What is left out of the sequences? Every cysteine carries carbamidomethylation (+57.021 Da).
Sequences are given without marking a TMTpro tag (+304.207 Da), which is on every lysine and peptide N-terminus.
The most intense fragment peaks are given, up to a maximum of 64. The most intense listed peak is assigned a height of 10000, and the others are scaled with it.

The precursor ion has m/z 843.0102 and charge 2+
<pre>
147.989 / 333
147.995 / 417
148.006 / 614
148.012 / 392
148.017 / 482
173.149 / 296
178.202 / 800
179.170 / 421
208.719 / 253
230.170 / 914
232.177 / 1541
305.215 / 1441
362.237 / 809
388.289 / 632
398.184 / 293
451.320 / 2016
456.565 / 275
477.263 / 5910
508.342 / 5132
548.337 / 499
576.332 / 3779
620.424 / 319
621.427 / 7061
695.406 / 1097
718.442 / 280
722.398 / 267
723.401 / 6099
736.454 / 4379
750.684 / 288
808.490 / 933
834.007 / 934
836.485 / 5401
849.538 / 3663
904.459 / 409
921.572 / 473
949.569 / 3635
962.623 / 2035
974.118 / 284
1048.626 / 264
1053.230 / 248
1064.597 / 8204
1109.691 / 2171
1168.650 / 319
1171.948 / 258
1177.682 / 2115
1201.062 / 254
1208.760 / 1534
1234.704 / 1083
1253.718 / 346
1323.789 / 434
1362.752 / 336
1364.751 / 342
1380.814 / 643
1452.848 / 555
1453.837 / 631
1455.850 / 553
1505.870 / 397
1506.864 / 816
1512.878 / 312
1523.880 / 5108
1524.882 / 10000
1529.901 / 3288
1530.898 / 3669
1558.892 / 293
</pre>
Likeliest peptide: GDVFLLDLGK
Certainty: 0.99
Other candidates: nothing close
Theoretical neutral mass: 1684.0057 Da | Mass error: +0.1 ppm | Explained intensity: 65% | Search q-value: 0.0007 | From protein: Villin-1 (Vil1, Q62468) | Protein positions: 163-172 | Species: Mus musculus | Precursor neutral mass: 1684.006 Da | Order taken from the database: none
Peaks accounted for:
<pre>
147.989 / 333 [unknown]
147.995 / 417 [unknown]
148.006 / 614 [unknown]
148.012 / 392 [unknown]
148.017 / 482 [unknown]
173.149 / 296 [unknown]
178.202 / 800 [unknown]
179.170 / 421 [unknown]
208.719 / 253 [unknown]
230.170 / 914 [unknown]
232.177 / 1541 [unknown]
305.215 / 1441 [whole tag]
362.237 / 809 [b1]
388.289 / 632 [unknown]
398.184 / 293 [unknown]
451.320 / 2016 [y1]
456.565 / 275 [unknown]
477.263 / 5910 [b2]
508.342 / 5132 [y2]
548.337 / 499 [a3]
576.332 / 3779 [b3]
620.424 / 319 [unknown]
621.427 / 7061 [y3]
695.406 / 1097 [a4]
718.442 / 280 [y4-H2O]
722.398 / 267 [unknown]
723.401 / 6099 [b4]
736.454 / 4379 [y4]
750.684 / 288 [unknown]
808.490 / 933 [a5]
834.007 / 934 [parent-H2O++]
836.485 / 5401 [b5]
849.538 / 3663 [y5]
904.459 / 409 [unknown]
921.572 / 473 [a6]
949.569 / 3635 [b6]
962.623 / 2035 [y6]
974.118 / 284 [unknown]
1048.626 / 264 [unknown]
1053.230 / 248 [unknown]
1064.597 / 8204 [b7]
1109.691 / 2171 [y7]
1168.650 / 319 [unknown]
1171.948 / 258 [unknown]
1177.682 / 2115 [b8]
1201.062 / 254 [unknown]
1208.760 / 1534 [y8]
1234.704 / 1083 [b9]
1253.718 / 346 [unknown]
1323.789 / 434 [y9]
1362.752 / 336 [unknown]
1364.751 / 342 [unknown]
1380.814 / 643 [unknown]
1452.848 / 555 [unknown]
1453.837 / 631 [unknown]
1455.850 / 553 [unknown]
1505.870 / 397 [unknown]
1506.864 / 816 [unknown]
1512.878 / 312 [unknown]
1523.880 / 5108 [unknown]
1524.882 / 10000 [unknown]
1529.901 / 3288 [unknown]
1530.898 / 3669 [unknown]
1558.892 / 293 [unknown]
</pre>

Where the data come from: The sample was taken from Mus musculus. Conditions of this sample: strain: 3T3-L1; material: preadipocytes; method: TMTpro labelling, no fractionation. Peptides were produced with trypsin as the protease. Fragment ions were generated by HCD.